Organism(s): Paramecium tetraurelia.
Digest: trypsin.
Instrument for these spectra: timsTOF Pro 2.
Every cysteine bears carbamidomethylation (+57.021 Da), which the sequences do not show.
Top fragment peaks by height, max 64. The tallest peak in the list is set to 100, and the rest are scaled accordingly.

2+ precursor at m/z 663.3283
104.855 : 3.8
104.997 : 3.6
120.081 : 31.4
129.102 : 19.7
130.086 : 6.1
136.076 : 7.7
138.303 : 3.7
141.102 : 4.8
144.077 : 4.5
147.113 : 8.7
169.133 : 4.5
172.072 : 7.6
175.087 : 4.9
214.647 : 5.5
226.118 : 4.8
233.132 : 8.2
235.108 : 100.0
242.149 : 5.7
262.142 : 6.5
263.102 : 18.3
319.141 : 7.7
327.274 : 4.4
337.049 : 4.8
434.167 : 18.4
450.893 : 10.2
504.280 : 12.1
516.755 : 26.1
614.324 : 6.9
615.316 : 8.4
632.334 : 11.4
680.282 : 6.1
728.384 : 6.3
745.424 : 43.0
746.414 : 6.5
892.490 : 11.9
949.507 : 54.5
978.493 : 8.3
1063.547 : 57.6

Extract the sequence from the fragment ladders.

The precursor ion at m/z 663.3283 carries charge 2+, so its neutral mass is 1324.642 Da.

In the y series, reading runs from the C-terminus and begins at water plus a proton (19.018):
y1 147.113: +128.095 = K
y2 262.142: +115.029 = D
y4 504.280: +242.138 = a gap consistent with E + L/I, or K + N
y5 632.334: +128.054 = Q
y6 745.424: +113.090 = L/I
y7 892.490: +147.066 = F
y8 949.507: +57.017 = G
y9 1063.547: +114.040 = N
MH+ exceeds the last y ion by 262.10, corresponding to a gap consistent with D + F

b series read N-terminus first; origin at a proton (1.007):
b2 263.102: +262.095 = a gap consistent with D + F, or M + M
b4 434.167: +171.065 = a gap consistent with G + N

From these steps alone: <gap 262.095>NGFLQ<gap 242.138>DK. Any L could be I.

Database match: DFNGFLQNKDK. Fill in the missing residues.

Gap 262.095 -> DF (262.095)
Gap 242.138 -> NK (242.138)
Calculated mass 1324.641 Da; observed 1324.642 Da.

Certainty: high, 99%
Fragment ions: 120.081 is imm(F) | 129.102 is y1-H2O | 130.086 is y1-NH3 | 144.077 is int NG-CO | 147.113 is y1 | 172.072 is int NG | 235.108 is a2 | 242.149 is int LQ | 262.142 is y2 | 263.102 is b2 | 319.141 is int FNG | 434.167 is b4 | 504.280 is y4 | 614.324 is y5-H2O | 615.316 is y5-NH3 | 632.334 is y5 | 728.384 is y6-NH3 | 745.424 is y6 | 892.490 is y7 | 949.507 is y8 | 1063.547 is y9